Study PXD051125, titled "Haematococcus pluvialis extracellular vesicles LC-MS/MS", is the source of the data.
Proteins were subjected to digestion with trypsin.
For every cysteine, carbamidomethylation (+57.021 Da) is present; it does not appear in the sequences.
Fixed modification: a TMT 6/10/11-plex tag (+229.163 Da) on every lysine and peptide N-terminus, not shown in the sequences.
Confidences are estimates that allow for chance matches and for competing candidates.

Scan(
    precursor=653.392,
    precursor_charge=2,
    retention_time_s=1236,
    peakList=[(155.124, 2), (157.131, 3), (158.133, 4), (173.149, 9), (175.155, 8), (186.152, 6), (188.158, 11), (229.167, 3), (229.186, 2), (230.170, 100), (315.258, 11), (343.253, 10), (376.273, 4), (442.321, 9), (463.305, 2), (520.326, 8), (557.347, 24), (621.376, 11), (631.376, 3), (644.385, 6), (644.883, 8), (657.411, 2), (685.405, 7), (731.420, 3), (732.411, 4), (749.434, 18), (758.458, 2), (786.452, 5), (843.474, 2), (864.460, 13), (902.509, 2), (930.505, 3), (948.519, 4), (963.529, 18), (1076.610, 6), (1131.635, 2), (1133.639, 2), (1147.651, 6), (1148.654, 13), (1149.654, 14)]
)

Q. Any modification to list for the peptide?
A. No modification to report.

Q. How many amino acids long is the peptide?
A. Residues: 8.

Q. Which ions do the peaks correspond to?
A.
230.170,cleaved tag
315.258,a1+
343.253,b1+
376.273,y1+
442.321,b2+
463.305,y2+
520.326,y3+
557.347,b3+
621.376,y4+
644.385,parent-H2O++
644.883,parent-NH3++
657.411,a4+
685.405,b4+
731.420,y5-H2O+
732.411,y5-NH3+
749.434,y5+
758.458,a5+
786.452,b5+
843.474,b6+
864.460,y6+
902.509,a7+
930.505,b7+
963.529,y7+

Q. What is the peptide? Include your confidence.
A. IVDQTGSK
P(correct): 0.99

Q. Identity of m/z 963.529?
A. The peak at m/z 963.529 is the ion y7+, which here means the last 7 residues (VDQTGSK), charge 1+.